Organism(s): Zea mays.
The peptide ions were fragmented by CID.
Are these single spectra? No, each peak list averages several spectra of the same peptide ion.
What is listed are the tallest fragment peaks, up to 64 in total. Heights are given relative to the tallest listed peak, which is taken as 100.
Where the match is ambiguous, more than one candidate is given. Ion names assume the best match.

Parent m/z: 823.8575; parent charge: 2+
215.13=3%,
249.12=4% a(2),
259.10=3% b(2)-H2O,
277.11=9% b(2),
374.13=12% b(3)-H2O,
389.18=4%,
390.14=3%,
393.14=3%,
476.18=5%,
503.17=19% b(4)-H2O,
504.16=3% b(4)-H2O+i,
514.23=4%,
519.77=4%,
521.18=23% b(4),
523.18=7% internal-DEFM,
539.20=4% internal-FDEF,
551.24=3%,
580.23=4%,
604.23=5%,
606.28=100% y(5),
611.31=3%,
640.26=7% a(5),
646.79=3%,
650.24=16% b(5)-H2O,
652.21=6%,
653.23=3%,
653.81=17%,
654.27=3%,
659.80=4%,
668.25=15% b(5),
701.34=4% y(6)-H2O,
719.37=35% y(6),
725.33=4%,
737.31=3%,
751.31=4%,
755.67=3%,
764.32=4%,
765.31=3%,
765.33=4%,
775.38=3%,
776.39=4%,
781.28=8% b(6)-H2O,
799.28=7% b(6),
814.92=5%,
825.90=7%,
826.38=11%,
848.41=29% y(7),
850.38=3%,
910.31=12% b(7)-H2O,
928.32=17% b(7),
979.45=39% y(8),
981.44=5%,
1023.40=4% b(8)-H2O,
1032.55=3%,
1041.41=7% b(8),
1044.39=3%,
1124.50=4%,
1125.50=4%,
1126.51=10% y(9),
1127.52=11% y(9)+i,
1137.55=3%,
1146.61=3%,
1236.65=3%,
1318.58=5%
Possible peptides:
1) EFDEFMEIPTC(cam)TK (firm)
Bond coverage: 6 of 12; Residues whose order the peaks leave open: E1-F2, D3-E4, P9-K13